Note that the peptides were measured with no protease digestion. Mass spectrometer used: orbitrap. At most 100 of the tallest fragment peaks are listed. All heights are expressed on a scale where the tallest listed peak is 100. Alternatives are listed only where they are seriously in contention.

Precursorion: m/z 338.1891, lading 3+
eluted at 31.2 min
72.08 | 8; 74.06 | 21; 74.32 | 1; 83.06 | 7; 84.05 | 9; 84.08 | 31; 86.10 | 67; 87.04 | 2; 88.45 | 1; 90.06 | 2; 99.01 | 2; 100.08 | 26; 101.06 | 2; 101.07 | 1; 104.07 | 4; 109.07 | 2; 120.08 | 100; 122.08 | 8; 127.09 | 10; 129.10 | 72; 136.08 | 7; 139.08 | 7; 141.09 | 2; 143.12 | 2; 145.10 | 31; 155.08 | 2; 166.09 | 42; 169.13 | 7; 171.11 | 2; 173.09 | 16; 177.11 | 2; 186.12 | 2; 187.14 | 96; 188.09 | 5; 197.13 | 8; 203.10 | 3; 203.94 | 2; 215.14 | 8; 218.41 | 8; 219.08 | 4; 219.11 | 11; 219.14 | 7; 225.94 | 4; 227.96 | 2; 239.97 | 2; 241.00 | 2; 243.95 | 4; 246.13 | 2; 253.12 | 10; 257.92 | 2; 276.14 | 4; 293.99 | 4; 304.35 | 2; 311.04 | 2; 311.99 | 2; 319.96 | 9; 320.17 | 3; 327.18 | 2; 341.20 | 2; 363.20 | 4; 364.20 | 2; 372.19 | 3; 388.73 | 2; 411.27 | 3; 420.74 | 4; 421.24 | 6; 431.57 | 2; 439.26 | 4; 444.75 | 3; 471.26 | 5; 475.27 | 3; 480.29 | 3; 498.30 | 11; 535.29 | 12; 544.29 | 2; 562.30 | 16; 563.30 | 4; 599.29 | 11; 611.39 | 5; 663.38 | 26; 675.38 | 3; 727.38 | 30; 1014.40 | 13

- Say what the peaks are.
  m/z 120.08: Imm-F
m/z 86.10: Imm-L/I
m/z 166.09: y1
m/z 145.10: a2
m/z 84.08: Imm-K-NH3
m/z 727.38: y6
m/z 74.06: Imm-T
m/z 173.09: b2
m/z 535.29: y5-CH4SO
m/z 599.29: y5
m/z 253.12: y2
m/z 471.26: y8++
m/z 439.26: y8-CH4SO++
m/z 420.74: y7++
m/z 475.27: int(KKM[Oxidation]A)
m/z 364.20: y6++
m/z 155.08: b2-H2O

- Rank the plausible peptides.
  ATIKKM[Oxidation]ASF [99%]

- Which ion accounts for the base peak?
  The ion at m/z 120.08 is Imm-F, corresponding to the immonium ion of phenylalanine.